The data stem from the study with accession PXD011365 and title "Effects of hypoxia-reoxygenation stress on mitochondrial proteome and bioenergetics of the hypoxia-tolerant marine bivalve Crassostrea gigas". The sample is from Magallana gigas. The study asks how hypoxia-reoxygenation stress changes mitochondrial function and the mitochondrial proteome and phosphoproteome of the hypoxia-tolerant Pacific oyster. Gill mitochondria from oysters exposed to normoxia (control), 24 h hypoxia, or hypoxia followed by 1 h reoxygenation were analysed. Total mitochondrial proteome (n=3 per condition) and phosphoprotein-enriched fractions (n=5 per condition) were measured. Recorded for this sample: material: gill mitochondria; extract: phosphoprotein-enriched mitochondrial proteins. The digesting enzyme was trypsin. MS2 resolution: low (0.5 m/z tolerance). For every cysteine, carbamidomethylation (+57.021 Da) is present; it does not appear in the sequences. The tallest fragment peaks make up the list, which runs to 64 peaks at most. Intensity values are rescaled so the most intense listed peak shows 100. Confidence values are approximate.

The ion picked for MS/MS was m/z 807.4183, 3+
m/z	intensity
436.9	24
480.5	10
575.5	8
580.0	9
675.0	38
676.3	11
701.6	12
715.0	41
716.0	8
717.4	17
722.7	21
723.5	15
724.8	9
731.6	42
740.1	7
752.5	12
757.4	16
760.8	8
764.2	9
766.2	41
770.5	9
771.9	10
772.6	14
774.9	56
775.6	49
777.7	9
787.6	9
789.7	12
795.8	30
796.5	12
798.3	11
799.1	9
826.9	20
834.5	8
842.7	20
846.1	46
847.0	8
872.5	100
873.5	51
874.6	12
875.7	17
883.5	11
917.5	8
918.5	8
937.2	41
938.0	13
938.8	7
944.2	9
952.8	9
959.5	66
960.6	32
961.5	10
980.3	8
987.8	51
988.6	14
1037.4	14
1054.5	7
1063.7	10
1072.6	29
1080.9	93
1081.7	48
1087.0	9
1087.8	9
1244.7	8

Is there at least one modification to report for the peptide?
None.

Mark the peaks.
436.9  y8²⁺
480.5  y9²⁺
575.5  b5
580.0  b11-H2O²⁺
675.0  b13²⁺
676.3  b6
731.6  b14²⁺
757.4  y7-H2O
774.9  b15²⁺
787.6  y15²⁺
872.5  y8
873.5  y8 iso1
959.5  y9
960.6  y9 iso1
980.3  b19²⁺
1054.5  y10-H2O
1072.6  y10
1244.7  y12

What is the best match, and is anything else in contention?
KLFSVTGNAEEGDLSPELAAIMK
Confidence: 0.99

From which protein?
Guanine nucleotide-binding protein G(i) subunit alpha (CGI_10023351, K1QB71), residues 120 to 142 (shared; other genes: 2).

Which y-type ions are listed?
y8, y9, y10, y12 and y15.

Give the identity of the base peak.
m/z 872.5 represents y8, namely the last 8 residues (PELAAIMK), charge 1+.